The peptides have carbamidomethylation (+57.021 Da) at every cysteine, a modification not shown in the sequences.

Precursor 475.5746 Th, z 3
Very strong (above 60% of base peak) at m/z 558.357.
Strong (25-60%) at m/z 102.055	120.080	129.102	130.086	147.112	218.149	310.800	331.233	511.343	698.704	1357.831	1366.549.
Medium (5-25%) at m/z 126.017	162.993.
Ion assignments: none made
Suggested sequence: not identified

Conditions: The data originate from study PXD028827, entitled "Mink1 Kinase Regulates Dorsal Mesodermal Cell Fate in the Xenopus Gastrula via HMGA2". Derived from Xenopus tropicalis. Experimental condition: material: whole embryo lysate, soluble fraction; genotype: mink1 crispant; treatment: Cas9 with mink1 sgRNA injection; time: stage 12. Tandem mass spectra were obtained on LTQ Orbitrap Elite.